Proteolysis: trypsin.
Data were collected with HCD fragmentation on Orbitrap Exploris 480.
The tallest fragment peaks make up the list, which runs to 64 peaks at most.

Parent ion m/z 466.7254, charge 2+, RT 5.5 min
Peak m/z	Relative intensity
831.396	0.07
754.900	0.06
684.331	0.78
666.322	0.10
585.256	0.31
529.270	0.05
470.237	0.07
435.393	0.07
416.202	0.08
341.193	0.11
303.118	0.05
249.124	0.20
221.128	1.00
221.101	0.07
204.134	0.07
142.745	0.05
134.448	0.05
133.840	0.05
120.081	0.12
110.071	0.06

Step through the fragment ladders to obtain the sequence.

For precursor m/z 466.7254 and charge 2+: neutral mass 931.436 Da.

The y series is read from the C-terminus and starts from water plus a proton (19.018):
y2 204.134: +185.116 = a gap that could be G + K
y3 341.193: +137.059 = H
y4 470.237: +129.044 = E
y5 585.256: +115.019 = D
y6 684.331: +99.075 = V
y7 831.396: +147.065 = F
From the end of the y ladder to the whole peptide (MH+): 101.05 = T

Partial sequence: TFVDEH[185.116].

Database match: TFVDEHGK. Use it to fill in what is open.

185.116 Da is GK, whose residues add up to 185.116.
Calculated mass 931.440 Da; observed 931.436 Da.

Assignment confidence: 0.99
Explained peaks: 204.134: y2 | 341.193: y3 | 470.237: y4 | 585.256: y5 | 684.331: y6 | 831.396: y7 | 416.202: y7^2 | 249.124: b2 | 666.322: y6-H2O | 221.128: a2 | 110.071: H immonium | 120.081: F immonium